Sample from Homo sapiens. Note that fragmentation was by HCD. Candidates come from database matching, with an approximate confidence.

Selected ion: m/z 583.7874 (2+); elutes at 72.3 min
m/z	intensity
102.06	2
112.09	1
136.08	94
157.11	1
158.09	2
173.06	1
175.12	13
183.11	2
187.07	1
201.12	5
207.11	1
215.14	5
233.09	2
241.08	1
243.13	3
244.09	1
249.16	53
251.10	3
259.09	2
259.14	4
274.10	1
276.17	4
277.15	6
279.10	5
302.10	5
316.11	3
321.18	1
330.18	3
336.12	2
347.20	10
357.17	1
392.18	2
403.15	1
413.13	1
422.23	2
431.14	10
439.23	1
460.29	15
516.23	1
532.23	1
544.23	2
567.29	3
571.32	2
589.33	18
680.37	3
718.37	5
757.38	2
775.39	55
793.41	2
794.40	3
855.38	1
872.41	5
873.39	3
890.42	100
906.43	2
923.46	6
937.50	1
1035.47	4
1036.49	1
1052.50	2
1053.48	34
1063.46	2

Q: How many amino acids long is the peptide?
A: It contains 10 residues.

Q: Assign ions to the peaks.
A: 175.12 y1 +R; 276.17 y2 +T; 347.20 y3 +A; 460.29 y4 +I; 589.33 y5 +E; 718.37 y6 +E; 775.39 y7 +G; 890.42 y8 +D; 1053.48 y9 +Y; 277.15 b2 +LY; 392.18 b3 +D; 157.11 y1-H2O; 158.09 y1-NH3; 330.18 y3-NH3; 571.32 y5-H2O; 757.38 y7-H2O; 872.41 y8-H2O; 1035.47 y9-H2O; 873.39 b8-H2O; 249.16 a2; 173.06 internal DG; 187.07 internal GE; 215.14 internal EI-CO; 241.08 internal EE-H2O; 243.13 internal EI; 251.10 internal YD-CO; 259.09 internal EE; 279.10 internal YD; 302.10 internal DGE; 316.11 internal GEE; 336.12 internal YDG; 431.14 internal DGEE; 102.06 imm. E; 112.09 imm. R-NH3; 136.08 imm. Y

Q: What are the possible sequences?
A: LYDGEEIATR
Posterior probability: 99%

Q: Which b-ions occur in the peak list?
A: b2 and b3.